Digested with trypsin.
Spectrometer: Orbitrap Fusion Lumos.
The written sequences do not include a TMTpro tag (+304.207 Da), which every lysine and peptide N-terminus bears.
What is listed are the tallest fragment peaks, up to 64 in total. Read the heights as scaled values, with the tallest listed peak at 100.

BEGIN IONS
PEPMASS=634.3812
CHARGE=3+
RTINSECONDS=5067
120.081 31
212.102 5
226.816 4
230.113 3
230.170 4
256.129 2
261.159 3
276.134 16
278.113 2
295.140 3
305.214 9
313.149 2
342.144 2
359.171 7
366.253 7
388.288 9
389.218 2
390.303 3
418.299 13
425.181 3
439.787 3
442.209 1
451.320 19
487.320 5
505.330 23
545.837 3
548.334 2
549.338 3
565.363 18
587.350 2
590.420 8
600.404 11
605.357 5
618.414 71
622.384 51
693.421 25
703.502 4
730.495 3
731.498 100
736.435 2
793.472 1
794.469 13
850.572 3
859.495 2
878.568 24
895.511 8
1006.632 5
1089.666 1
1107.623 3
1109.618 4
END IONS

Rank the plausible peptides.
LSIIFQTTAGNK 99%

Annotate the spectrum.
m/z 120.08: F immonium
m/z 212.10: int. QT-H2O
m/z 230.11: int. QT
m/z 261.16: int. IF
m/z 276.13: int. FQ
m/z 305.21: intact tag
m/z 389.22: int. IFQ
m/z 390.30: a1+
m/z 418.30: b1+
m/z 451.32: y1+
m/z 487.32: b2-H2O+
m/z 505.33: b2+
m/z 548.33: y2-NH3+
m/z 565.36: y2+
m/z 590.42: a3+
m/z 600.40: b3-H2O+
m/z 605.36: y3-NH3+
m/z 618.41: b3+
m/z 622.38: y3+
m/z 693.42: y4+
m/z 703.50: a4+
m/z 731.50: b4+
m/z 794.47: y5+
m/z 850.57: a5+
m/z 878.57: b5+
m/z 895.51: y6+
m/z 1006.63: b6+
m/z 1089.67: b7-H2O+

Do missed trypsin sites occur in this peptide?
No missed sites.

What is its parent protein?
ABC transporter, substrate binding protein (appA, Q6ML31), residues 397 to 408.